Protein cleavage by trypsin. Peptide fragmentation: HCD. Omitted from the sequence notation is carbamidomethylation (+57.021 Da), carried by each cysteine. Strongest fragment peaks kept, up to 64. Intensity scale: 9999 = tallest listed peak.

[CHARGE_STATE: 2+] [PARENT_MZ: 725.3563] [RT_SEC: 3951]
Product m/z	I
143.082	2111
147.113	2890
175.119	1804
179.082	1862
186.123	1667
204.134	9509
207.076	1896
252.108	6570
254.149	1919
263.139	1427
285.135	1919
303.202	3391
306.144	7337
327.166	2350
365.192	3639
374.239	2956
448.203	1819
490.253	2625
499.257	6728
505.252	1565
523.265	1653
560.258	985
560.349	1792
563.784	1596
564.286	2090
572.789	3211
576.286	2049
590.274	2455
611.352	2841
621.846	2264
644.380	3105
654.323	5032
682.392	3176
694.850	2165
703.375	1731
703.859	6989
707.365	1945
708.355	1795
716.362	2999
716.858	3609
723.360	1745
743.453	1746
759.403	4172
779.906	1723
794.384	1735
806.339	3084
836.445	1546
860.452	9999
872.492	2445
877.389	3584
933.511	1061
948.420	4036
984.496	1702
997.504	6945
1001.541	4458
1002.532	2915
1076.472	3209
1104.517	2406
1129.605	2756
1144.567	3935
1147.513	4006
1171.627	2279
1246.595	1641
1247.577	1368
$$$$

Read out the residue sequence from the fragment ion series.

The precursor is at m/z 725.3563, its charge is 2+, and its neutral mass is 1448.698 Da.

y series, read from the C-terminus, starting from water plus a proton (19.018):
y1 147.113: +128.095 = K
y2 204.134: +57.021 = G
y3 303.202: +99.068 = V
y4 374.239: +71.037 = A
y? 644.380: +270.141 = perhaps N + R (order unknown)
y? 759.403: +115.023 = D
y? 860.452: +101.049 = T
y? 997.504: +137.052 = H
y? 1144.567: +147.063 = F
Remaining mass between the last y ion and MH+: 305.14 = an unassigned stretch

b ladder, starting at 1.007 for a proton, read from the N-terminus:
b? 143.082: +142.075 = a gap consistent with A + A
b? 306.144: +163.062 = Y
b? 590.274: +284.130 = perhaps F + H (order unknown)
b? 806.339: +216.065 = perhaps D + T, or E + S (order unknown)
b? 877.389: +71.050 = A
b? 948.420: +71.031 = A
b? 1076.472: +128.052 = Q
b? 1147.513: +71.041 = A
b? 1246.595: +99.082 = V
How far from the last b ion to MH+ minus water? 185.10 = perhaps A + N, or G + K, or G + Q (order unknown)

Putting the steps together: <142.075>YFHTDAAQAVGK. This is not a full sequence.

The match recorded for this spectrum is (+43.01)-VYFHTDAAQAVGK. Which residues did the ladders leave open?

(+43.01)-V weighs 142.074, for the gap of 142.075.
Total: 1448.705 Da calculated, 1448.698 Da from the precursor.

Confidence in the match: near certain
Peak assignments:
147.11  y1 +K
204.13  y2 +G
303.20  y3 +V
374.24  y4 +A
644.38  y7 +AAQ
759.40  y8 +D
860.45  y9 +T
997.50  y10 +H
499.26  y10^2
1144.57  y11 +F
572.79  y11^2
654.32  y12^2 +Y
143.08  b1 +(+43.01)-V
306.14  b2 +Y
590.27  b4 +FH
806.34  b6 +TD
877.39  b7 +A
948.42  b8 +A
1076.47  b9 +Q
1147.51  b10 +A
1246.60  b11 +V
186.12  y2-18
490.25  y10-18^2
563.78  y11-18^2
564.29  y11-17^2
716.36  prec-18^2
285.14  int(FH)
716.86  prec-18^2 isotope